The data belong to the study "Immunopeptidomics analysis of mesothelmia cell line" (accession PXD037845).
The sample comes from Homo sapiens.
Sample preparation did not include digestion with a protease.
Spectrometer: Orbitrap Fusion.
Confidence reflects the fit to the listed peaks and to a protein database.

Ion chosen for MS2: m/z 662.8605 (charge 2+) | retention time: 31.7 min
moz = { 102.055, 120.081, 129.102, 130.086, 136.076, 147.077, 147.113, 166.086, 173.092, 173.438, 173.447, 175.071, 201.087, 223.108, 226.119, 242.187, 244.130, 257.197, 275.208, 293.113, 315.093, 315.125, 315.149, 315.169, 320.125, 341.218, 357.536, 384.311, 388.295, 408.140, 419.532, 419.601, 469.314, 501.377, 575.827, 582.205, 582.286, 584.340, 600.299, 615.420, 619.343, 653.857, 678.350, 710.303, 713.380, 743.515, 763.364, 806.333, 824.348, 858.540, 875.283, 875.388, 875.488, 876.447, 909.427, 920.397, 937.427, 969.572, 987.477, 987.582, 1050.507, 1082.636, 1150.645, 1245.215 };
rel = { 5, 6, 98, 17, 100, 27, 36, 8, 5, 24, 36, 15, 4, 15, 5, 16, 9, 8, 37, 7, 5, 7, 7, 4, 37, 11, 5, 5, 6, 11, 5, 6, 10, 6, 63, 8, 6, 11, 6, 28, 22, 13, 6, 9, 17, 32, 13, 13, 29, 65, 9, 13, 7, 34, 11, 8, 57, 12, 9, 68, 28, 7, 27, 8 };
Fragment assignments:
  102.055 imm. E
  129.102 y1-H2O+
  130.086 y1-NH3+
  136.076 imm. Y
  147.077 a2+
  147.113 y1+
  175.071 b2+
  242.187 int(LK)
  244.130 int(DK)
  257.197 y2-H2O+
  275.208 y2+
  293.113 int(YE)
  320.125 b3-H2O+
  341.218 int(NLL)
  388.295 y3+
  408.140 int(YED)
  469.314 int(KNLL)
  501.377 y4+
  575.827 y9++
  582.205 b5+
  615.420 y5+
  619.343 y10++
  653.857 parent-H2O++
  710.303 b6+
  743.515 y6+
  806.333 b7-H2O+
  824.348 b7+
  858.540 y7+
  909.427 a8+
  920.397 b8-NH3+
  937.427 b8+
  969.572 y8-H2O+
  987.582 y8+
  1050.507 b9+
  1150.645 y9+
Top candidate: SSYEDKNLLKK - confident
Modifications: none | Molecular formula: C58H97N15O20 | Calculated mass: 1323.7034 Da | Mass error: +2.3 ppm | Bonds covered: 10 of 10 | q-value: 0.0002 | From protein: Atos homolog protein A (ATOSA, Q32MH5) | Residues: 523-533 | Taxon: Homo sapiens | Neutral mass: 1323.706 Da | Order taken from the database: none